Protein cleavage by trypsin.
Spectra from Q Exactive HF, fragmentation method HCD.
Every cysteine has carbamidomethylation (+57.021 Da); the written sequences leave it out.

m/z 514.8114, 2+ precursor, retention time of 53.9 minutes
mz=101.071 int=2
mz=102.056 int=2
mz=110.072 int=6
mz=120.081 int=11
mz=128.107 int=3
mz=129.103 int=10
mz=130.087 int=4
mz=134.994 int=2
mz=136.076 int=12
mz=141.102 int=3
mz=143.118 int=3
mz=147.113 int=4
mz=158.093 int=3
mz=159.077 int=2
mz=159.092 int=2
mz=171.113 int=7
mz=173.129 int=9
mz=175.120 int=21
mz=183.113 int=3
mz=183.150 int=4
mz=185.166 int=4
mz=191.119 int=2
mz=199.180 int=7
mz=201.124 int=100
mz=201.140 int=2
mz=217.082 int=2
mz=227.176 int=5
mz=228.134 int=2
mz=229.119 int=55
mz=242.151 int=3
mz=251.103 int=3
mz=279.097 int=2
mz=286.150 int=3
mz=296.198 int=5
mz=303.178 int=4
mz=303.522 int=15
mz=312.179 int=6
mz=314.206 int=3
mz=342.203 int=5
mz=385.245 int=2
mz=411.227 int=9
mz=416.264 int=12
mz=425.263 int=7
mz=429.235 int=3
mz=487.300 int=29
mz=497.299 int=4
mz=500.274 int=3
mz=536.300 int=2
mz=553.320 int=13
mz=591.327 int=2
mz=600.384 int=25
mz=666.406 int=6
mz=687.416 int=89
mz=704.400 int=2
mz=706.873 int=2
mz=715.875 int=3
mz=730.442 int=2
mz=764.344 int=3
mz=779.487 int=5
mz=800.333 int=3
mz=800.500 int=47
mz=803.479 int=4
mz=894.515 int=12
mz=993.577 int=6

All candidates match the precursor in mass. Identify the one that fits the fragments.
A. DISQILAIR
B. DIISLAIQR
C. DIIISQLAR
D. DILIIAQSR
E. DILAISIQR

(B)
Matches among the b and y ions: 3 for A, 10 for B, 6 for C, 5 for D and 7 for E.

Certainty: 0.99
Matched peaks: 175.12 y1 | 303.18 y2 | 416.26 y3 | 487.30 y4 | 600.38 y5 | 687.42 y6 | 800.50 y7 | 229.12 b2 | 342.20 b3 | 429.24 b4 | 158.09 y1-NH3 | 286.15 y2-NH3 | 411.23 b4-H2O | 201.12 a2 | 314.21 a3 | 199.18 internal II-CO | 227.18 internal II | 242.15 internal IQ | 385.25 internal ISLA | 101.07 imm(Q)